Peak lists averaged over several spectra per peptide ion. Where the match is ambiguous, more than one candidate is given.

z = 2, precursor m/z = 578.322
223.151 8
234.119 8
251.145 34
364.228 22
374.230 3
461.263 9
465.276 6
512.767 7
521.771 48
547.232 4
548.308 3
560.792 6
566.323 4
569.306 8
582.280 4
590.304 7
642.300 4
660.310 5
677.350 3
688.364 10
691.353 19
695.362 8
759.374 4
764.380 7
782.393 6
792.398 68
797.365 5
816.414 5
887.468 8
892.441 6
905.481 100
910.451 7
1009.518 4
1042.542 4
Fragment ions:
| m/z | ion |
|---|---|
| 374.230 | y3+ +QVK |
| 461.263 | y4+ +S |
| 590.304 | y5+ +E |
| 691.353 | y6+ +T |
| 792.398 | y7+ +T |
| 905.481 | y8+ +L |
| 1042.542 | y9+ +H |
| 521.771 | y9++ |
| 251.145 | b2+ +LH |
| 364.228 | b3+ +L |
| 465.276 | b4+ +T |
| 566.323 | b5+ +T |
| 695.362 | b6+ +E |
| 782.393 | b7+ +S |
| 910.451 | b8+ +Q |
| 1009.518 | b9+ +V |
| 887.468 | y8-H2O+ |
| 512.767 | y9-H2O++ |
| 548.308 | b5-H2O+ |
| 677.350 | b6-H2O+ |
| 764.380 | b7-H2O+ |
| 892.441 | b8-H2O+ |
| 223.151 | a2+ |
| 569.306 | prec-H2O++ |
ID: LHLTTESQVK
Assignment confidence: very strong, 99%
Monoisotopic mass: 1154.6295 Da
Cleavages seen: 9 of 9

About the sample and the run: Material from Zea mays was analysed. The technique used to fragment the peptides was CID.